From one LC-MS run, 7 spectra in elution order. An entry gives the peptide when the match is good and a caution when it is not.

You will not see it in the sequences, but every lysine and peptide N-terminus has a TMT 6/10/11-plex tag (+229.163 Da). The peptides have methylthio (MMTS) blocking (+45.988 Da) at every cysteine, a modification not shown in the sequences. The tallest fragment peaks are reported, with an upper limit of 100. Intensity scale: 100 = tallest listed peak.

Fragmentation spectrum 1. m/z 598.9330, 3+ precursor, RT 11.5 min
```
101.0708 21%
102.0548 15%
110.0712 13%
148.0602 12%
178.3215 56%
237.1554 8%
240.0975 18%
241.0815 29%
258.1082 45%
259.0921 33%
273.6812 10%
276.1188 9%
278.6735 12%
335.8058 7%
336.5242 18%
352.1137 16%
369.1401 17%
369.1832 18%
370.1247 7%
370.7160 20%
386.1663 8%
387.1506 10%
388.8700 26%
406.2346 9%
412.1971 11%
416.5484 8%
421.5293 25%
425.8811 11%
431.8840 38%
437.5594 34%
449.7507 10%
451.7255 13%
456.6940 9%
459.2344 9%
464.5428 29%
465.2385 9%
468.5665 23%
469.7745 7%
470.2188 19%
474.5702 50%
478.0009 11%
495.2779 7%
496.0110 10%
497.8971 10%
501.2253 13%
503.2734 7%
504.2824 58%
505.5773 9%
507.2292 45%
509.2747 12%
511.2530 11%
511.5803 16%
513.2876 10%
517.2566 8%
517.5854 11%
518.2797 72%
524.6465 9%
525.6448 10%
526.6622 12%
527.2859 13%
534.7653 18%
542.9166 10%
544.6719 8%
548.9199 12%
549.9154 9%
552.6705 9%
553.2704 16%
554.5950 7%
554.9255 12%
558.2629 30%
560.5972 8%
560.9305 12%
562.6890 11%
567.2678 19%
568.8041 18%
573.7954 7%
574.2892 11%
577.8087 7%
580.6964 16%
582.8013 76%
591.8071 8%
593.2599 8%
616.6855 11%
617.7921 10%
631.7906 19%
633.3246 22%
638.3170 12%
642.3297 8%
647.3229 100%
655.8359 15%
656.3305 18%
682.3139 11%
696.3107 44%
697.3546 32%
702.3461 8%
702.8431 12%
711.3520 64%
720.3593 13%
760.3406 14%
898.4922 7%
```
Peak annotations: 101.0708 (immonium Q), 102.0548 (immonium E), 110.0712 (immonium H), 148.0602 (y_1+), 237.1554 (b_2++), 258.1082 (y_2-H2O+), 259.0921 (y_2-NH3+), 276.1188 (y_2+), 278.6735 (b_3-H3PO4++), 370.7160 (b_5-H3PO4++), 386.1663 (y_3-H2O+), 387.1506 (y_3-NH3+), 406.2346 (b_6-H3PO4++), 449.7507 (b_7-H3PO4++), 518.2797 (b_8-H3PO4++), 558.2629 (b_8-H2O++), 567.2678 (b_8++), 582.8013 (b_9-H3PO4++), 593.2599 (precursor-NH3+++), 631.7906 (b_9++), 647.3229 (b_10-H3PO4++), 696.3107 (b_10++), 711.3520 (b_11-H3PO4++), 760.3406 (b_11++), 898.4922 (b_7-H3PO4+)
Hits:
1. SRT[Phospho]PSASHEEQQE | possible
2. S[Phospho]RTPSASHEEQQE | unlikely
3. SRTPS[Phospho]ASHEEQQE | unlikely
The fragments leave the site open.

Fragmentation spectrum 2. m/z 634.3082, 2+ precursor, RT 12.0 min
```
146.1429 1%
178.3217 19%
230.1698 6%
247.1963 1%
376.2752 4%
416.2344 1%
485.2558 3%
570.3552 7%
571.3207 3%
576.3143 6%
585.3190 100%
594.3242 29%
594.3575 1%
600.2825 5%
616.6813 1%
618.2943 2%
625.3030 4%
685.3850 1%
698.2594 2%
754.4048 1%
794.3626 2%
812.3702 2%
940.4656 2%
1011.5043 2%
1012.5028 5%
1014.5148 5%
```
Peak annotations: 230.1698 (tag ion), 376.2752 (y_1+), 416.2344 (b_2+), 485.2558 (b_3-H3PO4+), 570.3552 (y_3+), 585.3190 (precursor-H3PO4++), 600.2825 (b_4-H3PO4+), 625.3030 (precursor-H2O++), 685.3850 (y_4+), 698.2594 (b_4+), 754.4048 (y_5-H3PO4+), 794.3626 (b_6-H3PO4+)
Hits:
1. GES[Phospho]DGHK | confident

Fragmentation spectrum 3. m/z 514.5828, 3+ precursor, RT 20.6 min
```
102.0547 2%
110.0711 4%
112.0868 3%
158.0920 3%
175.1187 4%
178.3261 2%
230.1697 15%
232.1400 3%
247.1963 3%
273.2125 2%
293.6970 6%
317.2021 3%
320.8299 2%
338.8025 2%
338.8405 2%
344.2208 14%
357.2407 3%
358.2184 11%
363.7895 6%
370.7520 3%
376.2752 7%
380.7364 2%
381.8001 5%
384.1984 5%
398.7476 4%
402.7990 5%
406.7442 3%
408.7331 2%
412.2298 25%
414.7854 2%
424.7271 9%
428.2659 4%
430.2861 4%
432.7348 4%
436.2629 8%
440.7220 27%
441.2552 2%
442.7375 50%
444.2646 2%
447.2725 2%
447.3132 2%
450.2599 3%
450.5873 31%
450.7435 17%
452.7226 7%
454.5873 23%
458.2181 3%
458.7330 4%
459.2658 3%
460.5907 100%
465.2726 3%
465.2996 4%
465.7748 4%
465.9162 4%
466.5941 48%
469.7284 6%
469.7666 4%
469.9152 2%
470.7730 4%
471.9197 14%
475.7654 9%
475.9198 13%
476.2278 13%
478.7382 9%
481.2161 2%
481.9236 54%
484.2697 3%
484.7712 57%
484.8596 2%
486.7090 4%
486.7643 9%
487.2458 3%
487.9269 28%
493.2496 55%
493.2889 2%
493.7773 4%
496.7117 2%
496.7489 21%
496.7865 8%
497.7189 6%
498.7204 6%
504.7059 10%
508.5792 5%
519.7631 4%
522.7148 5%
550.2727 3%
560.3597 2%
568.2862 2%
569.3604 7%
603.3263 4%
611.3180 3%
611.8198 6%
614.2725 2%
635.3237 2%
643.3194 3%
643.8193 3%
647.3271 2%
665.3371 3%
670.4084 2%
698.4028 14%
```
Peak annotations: 102.0547 (immonium E), 112.0868 (immonium R-NH3), 158.0920 (y_1-NH3+), 175.1187 (y_1+), 230.1697 (tag ion), 232.1400 (y_2+), 293.6970 (b_3++), 317.2021 (b_1+), 358.2184 (b_4++), 406.7442 (b_5++), 412.2298 (y_4-CH4SO+), 430.2861 (b_2+), 441.2552 (b_6-H2O++), 450.2599 (b_6++), 458.2181 (y_4-H2O+), 476.2278 (y_4+), 481.9236 (precursor-H3PO4+++), 484.7712 (b_7-H3PO4++), 493.2496 (precursor-CH4SO+++), 508.5792 (precursor-H2O+++), 569.3604 (b_3-NH3+), 635.3237 (b_10-H3PO4++), 698.4028 (b_4-NH3+)
Hits:
1. SLREPSS[Phospho]PM[Oxidation]GR | probable
2. SLREPS[Phospho]SPM[Oxidation]GR | unlikely
The fragments leave the site open.

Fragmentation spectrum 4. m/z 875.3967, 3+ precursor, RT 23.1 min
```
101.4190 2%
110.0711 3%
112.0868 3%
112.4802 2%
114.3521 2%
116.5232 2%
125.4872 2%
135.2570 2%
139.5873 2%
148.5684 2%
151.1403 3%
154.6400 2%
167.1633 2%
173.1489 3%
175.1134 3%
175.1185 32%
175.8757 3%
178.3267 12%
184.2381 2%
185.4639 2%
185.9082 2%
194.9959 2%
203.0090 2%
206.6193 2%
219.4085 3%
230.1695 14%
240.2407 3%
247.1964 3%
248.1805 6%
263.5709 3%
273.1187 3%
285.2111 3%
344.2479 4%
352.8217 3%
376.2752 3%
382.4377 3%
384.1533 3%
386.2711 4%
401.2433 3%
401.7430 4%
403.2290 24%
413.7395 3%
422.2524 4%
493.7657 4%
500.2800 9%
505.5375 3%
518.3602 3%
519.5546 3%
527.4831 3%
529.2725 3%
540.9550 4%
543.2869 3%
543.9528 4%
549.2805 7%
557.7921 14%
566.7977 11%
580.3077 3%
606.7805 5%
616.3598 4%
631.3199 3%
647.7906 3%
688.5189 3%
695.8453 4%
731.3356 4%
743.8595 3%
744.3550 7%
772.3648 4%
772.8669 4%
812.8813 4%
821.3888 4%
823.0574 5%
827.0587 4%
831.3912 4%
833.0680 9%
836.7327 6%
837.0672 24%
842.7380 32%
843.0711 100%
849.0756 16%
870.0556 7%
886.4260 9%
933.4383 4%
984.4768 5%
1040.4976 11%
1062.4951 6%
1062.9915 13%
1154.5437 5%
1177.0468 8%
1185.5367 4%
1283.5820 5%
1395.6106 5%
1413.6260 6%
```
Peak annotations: 112.0868 (immonium R-NH3), 175.1185 (y_1+), 230.1695 (tag ion), 273.1187 (y_2-NH3+), 386.2711 (b_1+), 403.2290 (y_3+), 413.7395 (b_5-NH3++), 422.2524 (b_5++), 500.2800 (b_7-H3PO4++), 557.7921 (b_8-H3PO4++), 606.7805 (b_8++), 616.3598 (b_3+), 743.8595 (b_11-H3PO4++), 772.3648 (b_12-H3PO4++), 772.8669 (b_12-H3PO4++ M+1), 842.7380 (precursor-H3PO4+++), 886.4260 (y_8+), 1040.4976 (y_10+), 1062.4951 (b_18-H3PO4++), 1062.9915 (b_18-H3PO4++ M+1), 1154.5437 (y_11+), 1283.5820 (y_12+), 1395.6106 (y_13-NH3+)
Hits:
1. RTEARSS[Phospho]DEENGPPSSPDLDR | possible
2. RTEARS[Phospho]SDEENGPPSSPDLDR | possible
The fragments leave the site open.

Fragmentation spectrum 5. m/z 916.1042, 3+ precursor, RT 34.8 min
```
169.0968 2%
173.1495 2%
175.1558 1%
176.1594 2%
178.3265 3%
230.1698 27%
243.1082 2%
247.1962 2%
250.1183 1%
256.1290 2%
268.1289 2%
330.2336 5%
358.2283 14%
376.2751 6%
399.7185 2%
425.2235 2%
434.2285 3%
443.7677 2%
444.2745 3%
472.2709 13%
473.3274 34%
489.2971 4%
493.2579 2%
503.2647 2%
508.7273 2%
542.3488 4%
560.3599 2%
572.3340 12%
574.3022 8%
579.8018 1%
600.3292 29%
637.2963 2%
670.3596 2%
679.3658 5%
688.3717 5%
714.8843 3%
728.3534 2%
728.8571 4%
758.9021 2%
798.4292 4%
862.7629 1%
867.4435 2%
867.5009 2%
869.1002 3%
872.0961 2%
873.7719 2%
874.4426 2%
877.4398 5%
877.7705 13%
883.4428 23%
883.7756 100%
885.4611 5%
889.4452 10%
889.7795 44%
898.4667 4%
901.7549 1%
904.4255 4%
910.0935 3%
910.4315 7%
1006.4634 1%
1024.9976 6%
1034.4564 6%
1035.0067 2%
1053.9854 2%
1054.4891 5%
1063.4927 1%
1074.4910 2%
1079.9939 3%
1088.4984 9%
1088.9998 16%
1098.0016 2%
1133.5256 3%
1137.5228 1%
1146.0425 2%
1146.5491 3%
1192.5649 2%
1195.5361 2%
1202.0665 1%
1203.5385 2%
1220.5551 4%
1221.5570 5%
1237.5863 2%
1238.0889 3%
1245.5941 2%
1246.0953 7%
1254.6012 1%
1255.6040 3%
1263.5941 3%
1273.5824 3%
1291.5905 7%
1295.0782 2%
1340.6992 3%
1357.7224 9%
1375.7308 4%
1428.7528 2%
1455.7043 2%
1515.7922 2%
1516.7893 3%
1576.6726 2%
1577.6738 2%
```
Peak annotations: 230.1698 (tag ion), 256.1290 (internal-SAP), 330.2336 (a_1+), 358.2283 (b_1+), 376.2751 (y_1+), 443.7677 (y_6-H3PO4++), 444.2745 (a_2+), 472.2709 (b_2+), 473.3274 (y_2+), 542.3488 (y_3-H2O+), 560.3599 (y_3+), 572.3340 (a_3+), 600.3292 (b_3+), 679.3658 (b_4-H2O+), 714.8843 (y_12-H3PO4++), 728.3534 (y_11++), 728.8571 (y_11++ M+1), 798.4292 (b_5+), 867.4435 (b_6-H2O+), 885.4611 (b_6+), 910.0935 (precursor-H2O+++), 910.4315 (precursor-NH3+++), 1006.4634 (a_7+), 1024.9976 (y_18-H3PO4++), 1034.4564 (b_7+), 1088.4984 (b_19-H3PO4++), 1088.9998 (b_19-H3PO4++ M+1), 1133.5256 (b_8+), 1146.0425 (y_20-H3PO4++), 1146.5491 (y_20-H3PO4++ M+1), 1192.5649 (a_9+), 1203.5385 (b_9-NH3+), 1220.5551 (b_9+), 1221.5570 (b_9+ M+1), 1263.5941 (a_10+), 1273.5824 (b_10-H2O+), 1291.5905 (b_10+), 1357.7224 (y_11-H3PO4+), 1428.7528 (y_12-H3PO4+), 1455.7043 (y_11+), 1515.7922 (y_13-H3PO4+), 1516.7893 (y_13-H3PO4+ M+1)
Hits:
1. QNQPTSCVSAPASSETS[Phospho]RSPK | possible
2. QNQPTSCVSAPASSETSRS[Phospho]PK | unlikely
3. QNQPTSCVSAPASSET[Phospho]SRSPK | unlikely
4. QNQPTSCVSAPAS[Phospho]SETSRSPK | unlikely
The fragments leave the site open.

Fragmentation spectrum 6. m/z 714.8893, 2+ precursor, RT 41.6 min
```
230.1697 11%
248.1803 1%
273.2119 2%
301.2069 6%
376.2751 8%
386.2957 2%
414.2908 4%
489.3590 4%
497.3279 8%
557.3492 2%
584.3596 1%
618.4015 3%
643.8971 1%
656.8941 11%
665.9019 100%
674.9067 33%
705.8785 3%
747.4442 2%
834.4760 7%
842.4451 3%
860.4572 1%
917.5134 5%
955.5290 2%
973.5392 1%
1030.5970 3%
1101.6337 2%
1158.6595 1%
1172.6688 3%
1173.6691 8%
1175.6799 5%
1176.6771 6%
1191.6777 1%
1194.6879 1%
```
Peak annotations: 230.1697 (tag ion), 273.2119 (a_1+), 301.2069 (b_1+), 376.2751 (y_1+), 386.2957 (a_2+), 414.2908 (b_2+), 489.3590 (y_2+), 497.3279 (b_3-H3PO4+), 584.3596 (b_4-H3PO4+), 618.4015 (y_3+), 665.9019 (precursor-H3PO4++), 705.8785 (precursor-H2O++), 747.4442 (y_4+), 834.4760 (y_5+), 842.4451 (b_6-H3PO4+), 917.5134 (y_6-H3PO4+), 955.5290 (b_7-H3PO4+), 1030.5970 (y_7-H3PO4+)
Hits:
1. ALT[Phospho]SEEIK | confident

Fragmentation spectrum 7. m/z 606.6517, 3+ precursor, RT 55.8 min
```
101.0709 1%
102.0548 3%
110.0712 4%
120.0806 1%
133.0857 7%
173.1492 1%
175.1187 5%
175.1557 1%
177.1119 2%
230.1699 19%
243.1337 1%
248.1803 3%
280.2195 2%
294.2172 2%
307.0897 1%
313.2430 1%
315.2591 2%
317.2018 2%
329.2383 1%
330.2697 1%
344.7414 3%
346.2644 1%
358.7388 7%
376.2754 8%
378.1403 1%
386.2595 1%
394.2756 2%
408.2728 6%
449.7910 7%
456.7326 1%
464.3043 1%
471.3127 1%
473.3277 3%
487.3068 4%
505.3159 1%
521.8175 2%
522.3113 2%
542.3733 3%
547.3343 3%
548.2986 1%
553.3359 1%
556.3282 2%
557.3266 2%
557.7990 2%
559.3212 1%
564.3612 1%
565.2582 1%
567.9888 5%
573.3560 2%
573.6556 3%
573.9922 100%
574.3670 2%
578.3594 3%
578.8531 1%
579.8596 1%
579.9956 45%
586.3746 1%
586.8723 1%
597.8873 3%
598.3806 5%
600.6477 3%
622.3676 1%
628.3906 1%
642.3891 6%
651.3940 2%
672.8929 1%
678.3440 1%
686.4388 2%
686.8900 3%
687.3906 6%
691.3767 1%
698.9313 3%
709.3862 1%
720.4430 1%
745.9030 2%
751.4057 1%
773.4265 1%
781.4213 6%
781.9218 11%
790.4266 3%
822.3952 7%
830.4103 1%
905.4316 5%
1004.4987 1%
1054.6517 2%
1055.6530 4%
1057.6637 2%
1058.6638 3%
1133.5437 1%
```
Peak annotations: 101.0709 (immonium Q), 102.0548 (immonium E), 175.1187 (y_1+), 230.1699 (tag ion), 294.2172 (b_1++), 307.0897 (y_2-NH3+), 358.7388 (b_2++), 408.2728 (b_3++), 449.7910 (b_4-H3PO4++), 521.8175 (b_6-H3PO4++), 565.2582 (y_4+), 573.9922 (precursor-H3PO4+++), 578.3594 (b_7-H3PO4++), 600.6477 (precursor-H2O+++), 642.3891 (b_8-H3PO4++), 678.3440 (y_5+), 691.3767 (b_8++), 698.9313 (b_9-H3PO4++), 773.4265 (b_10-H3PO4++), 822.3952 (y_7+), 905.4316 (y_8-H3PO4+), 1004.4987 (y_9-H3PO4+), 1133.5437 (y_10-H3PO4+)
Hits:
1. KEVT[Phospho]GSIQLCR | probable

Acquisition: The sample was obtained from Mus musculus. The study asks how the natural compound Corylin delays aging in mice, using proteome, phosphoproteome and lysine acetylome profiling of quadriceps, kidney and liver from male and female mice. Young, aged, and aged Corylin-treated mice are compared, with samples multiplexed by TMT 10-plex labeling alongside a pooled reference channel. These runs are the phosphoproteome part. Conditions of this sample: strain: C57BL/6J; material: quadriceps muscle; extract: TiO2 phosphopeptide enrichment (acetyl-lysine flow-through); sex: female; mixed groups: young, aged, aged + Corylin, pooled reference. The sample was digested using trypsin. Measured on Orbitrap Fusion Lumos.